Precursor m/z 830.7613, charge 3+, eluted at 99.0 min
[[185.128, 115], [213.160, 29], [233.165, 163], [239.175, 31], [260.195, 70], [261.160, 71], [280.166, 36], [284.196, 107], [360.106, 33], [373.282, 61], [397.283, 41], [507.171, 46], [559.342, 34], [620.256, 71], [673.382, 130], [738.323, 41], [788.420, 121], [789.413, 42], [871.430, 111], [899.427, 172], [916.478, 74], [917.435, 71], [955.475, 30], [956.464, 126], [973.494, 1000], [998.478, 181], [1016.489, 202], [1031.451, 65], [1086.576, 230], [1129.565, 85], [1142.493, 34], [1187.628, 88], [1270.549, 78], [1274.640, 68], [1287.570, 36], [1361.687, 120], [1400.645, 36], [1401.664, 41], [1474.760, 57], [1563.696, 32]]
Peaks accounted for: 213.160 (internal VL); 233.165 (a2); 260.195 (y2); 261.160 (b2); 360.106 (internal DDE); 373.282 (y3); 507.171 (internal FDDE); 559.342 (y5); 620.256 (b5); 673.382 (y6); 788.420 (y7); 899.427 (b8-H2O); 916.478 (y8); 917.435 (b8); 955.475 (y9-H2O); 956.464 (y9-NH3); 973.494 (y9); 998.478 (b9-H2O); 1016.489 (b9); 1086.576 (y10); 1129.565 (b10); 1187.628 (y11); 1274.640 (y12); 1361.687 (y13); 1474.760 (y14)
Proposed sequence: IFDDEPLSVLSSTIGQDNGEILK (prob. 99%)
Elemental formula: C109H176N26O40
Precursor error: +3.4 ppm
Matched intensity: 80%
Bond coverage: 15 of 22
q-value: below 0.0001
Source protein: V-type proton ATPase subunit C (SMACR_08457, A0A8S8ZI23)
Protein's organism: Sordaria macrospora
Precursor neutral mass: 2489.262 Da
Stretches of unproven order: I1-F2, D3-E5, P6-S8, G19-E20, L22-K23

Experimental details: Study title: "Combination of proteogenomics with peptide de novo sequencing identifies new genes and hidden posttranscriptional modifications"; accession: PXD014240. Sample: Sordaria macrospora. Sample details: strain: R19027 (wild type); genotype: wild type; genome: PRJNA391581; material: mycelium; time: 7 days; medium: BMM liquid medium; method: trypsin digestion, pH 8. The peptides result from digestion with trypsin.